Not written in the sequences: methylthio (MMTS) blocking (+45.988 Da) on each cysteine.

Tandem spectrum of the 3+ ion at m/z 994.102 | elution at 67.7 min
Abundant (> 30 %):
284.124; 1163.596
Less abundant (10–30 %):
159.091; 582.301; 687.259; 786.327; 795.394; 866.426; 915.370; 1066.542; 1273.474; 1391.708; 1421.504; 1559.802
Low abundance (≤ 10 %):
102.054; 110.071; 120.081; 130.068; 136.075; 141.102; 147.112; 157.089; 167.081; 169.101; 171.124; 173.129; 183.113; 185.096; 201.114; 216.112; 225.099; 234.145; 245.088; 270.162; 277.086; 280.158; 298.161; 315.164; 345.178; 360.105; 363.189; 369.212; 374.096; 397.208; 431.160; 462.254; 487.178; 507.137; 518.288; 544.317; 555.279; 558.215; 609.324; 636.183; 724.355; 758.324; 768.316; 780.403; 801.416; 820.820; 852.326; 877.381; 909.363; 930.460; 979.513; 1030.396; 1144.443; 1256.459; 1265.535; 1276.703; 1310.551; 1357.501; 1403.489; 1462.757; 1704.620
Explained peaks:
imm E 102.054
imm H 110.071
imm F 120.081
y(1) 147.112
b(2) 225.099
y(2) 234.145
int EM[Oxidation] 277.086
int PAD 284.124
y(3)-H2O 345.178
int EN[Deamidated]D 360.105
y(3) 363.189
int PSLA 369.212
b(3) 374.096
int PADL 397.208
int M[Oxidation]PAD 431.160
y(4) 462.254
b(4) 487.178
int N[Deamidated]DEM[Oxidation] 507.137
int PSLAAD 555.279
b(5) 558.215
y(11)++ 582.301
y(5) 609.324
b(6) 687.259
y(6) 724.355
b(7)-H2O 768.316
y(15)++ 780.403
b(7) 786.327
y(7) 795.394
y(8) 866.426
b(16)++ 909.363
b(8) 915.370
y(9) 979.513
b(9) 1030.396
y(10) 1066.542
y(11) 1163.596
b(11)-H2O 1256.459
b(12)-CH4SO 1357.501
y(13) 1391.708
b(12)-H2O 1403.489
b(12) 1421.504
y(14) 1462.757
y(15) 1559.802
b(15) 1704.620
Possible identities: {"SHCIAEVEN[Deamidated]DEM[Oxidation]PADLPSLAADFVESK": 0.95}
Modified residues: deamidation on N9 and oxidation on M12
Formula: C125H194N30O48S3
Calculated monoisotopic mass: 2979.2824 Da
Cleavages seen: 23 of 26
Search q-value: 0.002
Measured neutral mass: 2979.284 Da
Residues whose order the peaks leave open: S1-H2, D10-M12

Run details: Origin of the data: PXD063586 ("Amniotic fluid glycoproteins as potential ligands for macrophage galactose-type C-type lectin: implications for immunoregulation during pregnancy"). The sample was taken from Homo sapiens. Experimental condition: material: amniotic fluid. Protease for the digest: trypsin. These spectra were measured on Orbitrap Exploris 480.